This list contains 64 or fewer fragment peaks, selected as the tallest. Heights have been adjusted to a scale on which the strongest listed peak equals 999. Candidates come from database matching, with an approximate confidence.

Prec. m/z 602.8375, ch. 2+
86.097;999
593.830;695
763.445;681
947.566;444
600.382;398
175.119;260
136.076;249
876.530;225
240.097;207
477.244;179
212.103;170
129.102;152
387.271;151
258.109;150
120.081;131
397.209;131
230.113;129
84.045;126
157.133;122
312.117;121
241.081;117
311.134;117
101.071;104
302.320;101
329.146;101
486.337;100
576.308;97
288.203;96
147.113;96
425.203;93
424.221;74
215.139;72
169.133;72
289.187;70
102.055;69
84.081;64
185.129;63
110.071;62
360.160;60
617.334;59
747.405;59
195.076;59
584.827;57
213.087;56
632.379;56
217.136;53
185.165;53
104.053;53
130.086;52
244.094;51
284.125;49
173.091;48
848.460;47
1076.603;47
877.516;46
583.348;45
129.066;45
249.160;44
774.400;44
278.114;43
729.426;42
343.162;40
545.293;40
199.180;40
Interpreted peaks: L/I immonium = 86.097 | p-H2O(2+) = 593.830 | y6 = 763.445 | y8 = 947.566 | y5 = 600.382 | y1 = 175.119 | Y immonium = 136.076 | y7 = 876.530 | b2-H2O = 240.097 | y3 = 387.271 | b2 = 258.109 | a2 = 230.113 | E-H2O immonium = 84.045 | internal AL-CO = 157.133 | b3-NH3 = 312.117 | b2-NH3 = 241.081 | b3-H2O = 311.134 | a1 = 101.071 | b3 = 329.146 | y4 = 486.337 | y2 = 288.203 | b4-NH3 = 425.203 | b4-H2O = 424.221 | E immonium = 102.055 | internal AL = 185.129 | y9 = 1076.603 | y5-NH3 = 583.348 | internal YN = 278.114
Hits:
  QEALYNVVLR (confidence 0.99)
Mods: none
Molecular formula: C54H89N15O16
Calculated monoisotopic mass: 1203.6612 Da
Precursor mass error: -0.6 ppm
Backbone bonds with an ion: 9 of 9
Organism: Giardia duodenalis
Neutral mass: 1203.660 Da

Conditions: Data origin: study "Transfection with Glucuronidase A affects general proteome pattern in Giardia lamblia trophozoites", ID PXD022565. Organism of origin: Giardia duodenalis assemblage B. Recorded for this sample: strain: WBC6; material: trophozoites; genotype: wild type (untransfected); medium: modified TYI-S-33. The protease used was trypsin. Run on Q Exactive HF, fragmented with HCD.